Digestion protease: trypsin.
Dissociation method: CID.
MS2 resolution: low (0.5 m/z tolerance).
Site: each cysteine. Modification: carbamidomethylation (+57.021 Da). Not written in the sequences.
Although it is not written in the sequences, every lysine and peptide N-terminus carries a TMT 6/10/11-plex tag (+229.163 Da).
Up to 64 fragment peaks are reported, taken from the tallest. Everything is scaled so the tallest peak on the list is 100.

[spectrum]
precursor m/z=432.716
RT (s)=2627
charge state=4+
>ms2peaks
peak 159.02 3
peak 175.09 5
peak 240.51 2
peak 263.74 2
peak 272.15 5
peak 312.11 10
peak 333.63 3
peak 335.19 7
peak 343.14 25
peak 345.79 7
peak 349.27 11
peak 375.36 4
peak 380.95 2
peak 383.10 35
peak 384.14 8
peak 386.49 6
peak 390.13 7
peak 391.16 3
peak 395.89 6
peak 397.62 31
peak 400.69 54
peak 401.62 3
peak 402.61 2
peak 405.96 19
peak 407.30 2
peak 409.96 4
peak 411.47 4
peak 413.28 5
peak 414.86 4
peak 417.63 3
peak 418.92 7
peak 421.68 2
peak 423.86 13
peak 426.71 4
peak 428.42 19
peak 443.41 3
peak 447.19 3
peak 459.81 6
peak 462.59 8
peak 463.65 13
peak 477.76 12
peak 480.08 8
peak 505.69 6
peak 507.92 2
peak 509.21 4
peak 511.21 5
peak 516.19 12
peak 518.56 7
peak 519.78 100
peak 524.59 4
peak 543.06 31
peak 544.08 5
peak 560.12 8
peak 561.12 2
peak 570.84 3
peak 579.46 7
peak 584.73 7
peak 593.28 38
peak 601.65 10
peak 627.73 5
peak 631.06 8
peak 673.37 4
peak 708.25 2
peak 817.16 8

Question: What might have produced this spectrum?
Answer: CGLHLNNFCAHR, 0.99

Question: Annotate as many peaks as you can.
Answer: 175.09: y1, 312.11: y2, 349.27: b4 2+, 383.10: y3, 384.14: y3 iso1, 390.13: b1, 391.16: b1 iso1, 405.96: b5 2+, 428.42: precursor-H2O 4+, 447.19: b2, 462.59: b6 2+, 516.19: y8 2+, 519.78: b7 2+, 543.06: y4, 544.08: y4 iso1, 560.12: b3, 561.12: b3 iso1, 593.28: b8 2+